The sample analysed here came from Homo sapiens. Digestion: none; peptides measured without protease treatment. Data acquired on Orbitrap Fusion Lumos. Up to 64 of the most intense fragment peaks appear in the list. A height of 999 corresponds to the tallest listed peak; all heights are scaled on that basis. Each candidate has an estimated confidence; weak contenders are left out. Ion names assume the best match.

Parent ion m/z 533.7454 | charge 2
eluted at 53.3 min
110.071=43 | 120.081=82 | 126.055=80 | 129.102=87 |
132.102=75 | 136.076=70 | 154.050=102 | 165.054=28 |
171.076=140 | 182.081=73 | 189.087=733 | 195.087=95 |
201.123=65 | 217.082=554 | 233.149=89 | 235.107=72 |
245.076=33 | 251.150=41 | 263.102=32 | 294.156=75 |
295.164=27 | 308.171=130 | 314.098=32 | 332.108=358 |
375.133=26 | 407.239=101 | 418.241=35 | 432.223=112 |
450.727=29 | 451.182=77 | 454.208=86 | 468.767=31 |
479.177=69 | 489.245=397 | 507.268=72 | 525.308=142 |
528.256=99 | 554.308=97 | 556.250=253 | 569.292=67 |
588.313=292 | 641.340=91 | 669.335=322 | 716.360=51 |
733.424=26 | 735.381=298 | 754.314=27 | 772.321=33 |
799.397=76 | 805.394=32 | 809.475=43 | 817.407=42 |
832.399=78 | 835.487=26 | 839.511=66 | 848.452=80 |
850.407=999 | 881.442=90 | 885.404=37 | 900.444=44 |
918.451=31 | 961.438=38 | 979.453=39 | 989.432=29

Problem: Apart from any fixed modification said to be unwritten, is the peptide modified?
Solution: No modifications to list.

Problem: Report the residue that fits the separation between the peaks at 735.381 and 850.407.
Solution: The two peaks differ by 115.026; this matches aspartate (D), residue mass 115.027.

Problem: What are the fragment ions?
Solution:
y1	182.081
y2	295.164
y3	432.223
y4	489.245
y5	588.313
y6	735.381
y7	850.407
y8	979.453
b2	217.082
b3	332.108
b4	479.177
b7	772.321
b8	885.404
y7-H2O	832.399
y8-H2O	961.438
b3-H2O	314.098
b7-H2O	754.314
a2	189.087
a4	451.182
internal-GH	195.087
internal-DF-CO	235.107
internal-ED	245.076
internal-HL	251.150
internal-DF	263.102
internal-VGH	294.156
internal-GHL	308.171
internal-VGHL	407.239
Imm-H	110.071
Imm-F	120.081
Imm-Y	136.076

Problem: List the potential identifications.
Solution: SEDFVGHLY
Estimated confidence: 99%

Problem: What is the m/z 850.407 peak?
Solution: That peak, m/z 850.407, is y7: the last 7 residues (DFVGHLY), charge 1+.

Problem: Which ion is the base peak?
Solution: m/z 850.407 is y7: the last 7 residues (DFVGHLY), charge 1+.

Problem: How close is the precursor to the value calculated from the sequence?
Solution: The theoretical value, m/z 533.7456, yields a relative error of -0.4 ppm.